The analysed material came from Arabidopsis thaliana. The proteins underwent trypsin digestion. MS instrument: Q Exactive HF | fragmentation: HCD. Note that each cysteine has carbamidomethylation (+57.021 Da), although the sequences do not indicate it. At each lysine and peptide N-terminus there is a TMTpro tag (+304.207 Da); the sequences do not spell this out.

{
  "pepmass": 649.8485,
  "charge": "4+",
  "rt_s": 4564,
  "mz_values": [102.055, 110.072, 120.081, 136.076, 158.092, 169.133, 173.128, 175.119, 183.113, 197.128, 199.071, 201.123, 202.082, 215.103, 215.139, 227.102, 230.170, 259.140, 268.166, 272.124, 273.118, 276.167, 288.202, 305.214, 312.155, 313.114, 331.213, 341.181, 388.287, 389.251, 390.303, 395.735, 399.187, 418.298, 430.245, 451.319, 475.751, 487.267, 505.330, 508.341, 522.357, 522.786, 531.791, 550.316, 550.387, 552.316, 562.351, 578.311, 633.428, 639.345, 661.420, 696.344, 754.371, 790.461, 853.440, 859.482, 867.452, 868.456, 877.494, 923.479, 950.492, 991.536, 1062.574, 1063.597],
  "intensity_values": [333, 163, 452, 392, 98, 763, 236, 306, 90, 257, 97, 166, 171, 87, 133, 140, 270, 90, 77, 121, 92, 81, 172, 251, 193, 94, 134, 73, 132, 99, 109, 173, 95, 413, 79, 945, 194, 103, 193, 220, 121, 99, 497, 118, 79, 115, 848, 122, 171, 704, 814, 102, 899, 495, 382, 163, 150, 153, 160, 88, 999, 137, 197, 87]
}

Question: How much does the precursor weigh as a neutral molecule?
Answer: (m/z − 1.00728) × 4 = 2595.365 Da.

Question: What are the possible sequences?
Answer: ISGVESNALTVDGVPVDSYLTR - secure

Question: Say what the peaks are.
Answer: 175.119: y1, 276.167: y2, 389.251: y3, 552.316: y4, 639.345: y5, 754.371: y6, 853.440: y7, 950.492: y8, 475.751: y8 2+, 418.298: b1, 505.330: b2, 562.351: b3, 661.420: b4, 790.461: b5, 877.494: b6, 991.536: b7, 1062.574: b8, 158.092: y1-NH3, 259.140: y2-NH3, 859.482: b6-H2O, 390.303: a1, 633.428: a4, 169.133: VP-CO internal, 173.128: TV-CO internal, 183.113: TV-H2O internal, 197.128: VP internal, 201.123: TV internal, 202.082: SN internal, 215.103: VD internal, 215.139: LT internal, 272.124: VDG internal, 273.118: SNA internal, 312.155: PVD internal, 399.187: PVDS internal, 102.055: imm(E), 136.076: imm(Y), 305.214: cleaved tag

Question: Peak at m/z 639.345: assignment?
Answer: The signal at m/z 639.345 corresponds to y5, namely the last 5 residues (SYLTR), charge 1+.

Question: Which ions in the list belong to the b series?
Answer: b1, b2, b3, b4, b5, b6, b7 and b8.